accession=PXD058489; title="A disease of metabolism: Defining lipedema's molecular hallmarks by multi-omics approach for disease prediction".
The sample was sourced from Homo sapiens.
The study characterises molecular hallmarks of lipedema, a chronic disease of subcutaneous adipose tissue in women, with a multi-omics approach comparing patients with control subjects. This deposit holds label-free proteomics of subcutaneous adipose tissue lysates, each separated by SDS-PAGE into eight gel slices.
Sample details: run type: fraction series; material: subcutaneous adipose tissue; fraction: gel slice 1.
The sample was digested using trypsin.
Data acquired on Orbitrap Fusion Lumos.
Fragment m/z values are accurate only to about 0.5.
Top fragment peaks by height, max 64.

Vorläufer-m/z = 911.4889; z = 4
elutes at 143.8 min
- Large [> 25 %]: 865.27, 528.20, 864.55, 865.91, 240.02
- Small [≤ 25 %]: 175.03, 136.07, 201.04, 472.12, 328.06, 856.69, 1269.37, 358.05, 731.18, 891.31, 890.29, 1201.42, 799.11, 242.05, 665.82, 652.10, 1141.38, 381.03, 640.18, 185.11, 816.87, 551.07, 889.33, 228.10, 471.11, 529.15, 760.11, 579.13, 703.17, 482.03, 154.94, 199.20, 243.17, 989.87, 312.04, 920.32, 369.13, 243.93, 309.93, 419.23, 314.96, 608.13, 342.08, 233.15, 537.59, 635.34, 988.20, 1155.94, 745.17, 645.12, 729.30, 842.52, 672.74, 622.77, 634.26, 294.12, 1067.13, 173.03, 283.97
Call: VSGPYFPTLLGLSLQVLEPPQHGALQKEDGPQAR (high)
Formula: C165H260N44O49 | Theoretical neutral mass: 3641.9206 Da | Precursor error: +1.6 ppm | Matched intensity: 28% | Bond coverage: 7 of 33 | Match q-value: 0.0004 | Taxon: Homo sapiens | Neutral mass: 3641.926 Da | Order not shown by the fragments: V1-S13, L14-E18, P19-H22, G23-A24, L25-D29, P31-A33
Matched peaks: {"Y immonium": 136.07, "y1": 175.03, "y2-H2O": 228.10, "y4": 471.11, "y5": 528.20, "y5 iso1": 529.15, "y12^2+": 635.34, "y16^2+": 865.27, "y10": 1141.38, "y21^2+": 1155.94, "y12": 1269.37}